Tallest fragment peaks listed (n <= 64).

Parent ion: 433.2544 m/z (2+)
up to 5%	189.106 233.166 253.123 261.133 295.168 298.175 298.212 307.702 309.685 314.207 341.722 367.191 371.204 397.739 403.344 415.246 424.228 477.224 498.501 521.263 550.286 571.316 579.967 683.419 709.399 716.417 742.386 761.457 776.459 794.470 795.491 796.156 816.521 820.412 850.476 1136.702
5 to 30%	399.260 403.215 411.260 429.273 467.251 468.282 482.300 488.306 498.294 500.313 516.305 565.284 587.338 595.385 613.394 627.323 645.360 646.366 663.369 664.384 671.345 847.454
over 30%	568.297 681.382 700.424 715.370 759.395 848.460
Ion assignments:
| m/z | ion |
|---|---|
| 253.123 | y2 |
| 298.212 | b3 |
| 397.739 | y6++ |
| 399.260 | b4 |
| 411.260 | int ITK[+86.0368]-H2O |
| 429.273 | int ITK[+86.0368] |
| 467.251 | y3 |
| 516.305 | int ITK[+86.0368]S |
| 550.286 | y4-H2O |
| 568.297 | y4 |
| 595.385 | b5-H2O |
| 613.394 | b5 |
| 663.369 | y5-H2O |
| 681.382 | y5 |
| 700.424 | b6 |
| 776.459 | y6-H2O |
| 794.470 | y6 |
Peptide: AIITK[+86.0368]SF [90%]
PTMs: hydroxyisobutyrylation on K5 | Elemental formula: C41H68N8O12 | Theoretical neutral mass: 864.4957 Da | Explained intensity: 50% | Neutral mass: 864.494 Da | Termini: one end was not made by the enzyme | Order taken from the database: none

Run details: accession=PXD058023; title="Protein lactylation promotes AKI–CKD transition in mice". Sample species: Mus musculus. Experimental condition: material: kidney. For digestion, trypsin was used. The peptides were measured on timsTOF Pro. Where isotope peaks gave a fragment's charge, it was converted to its singly charged m/z.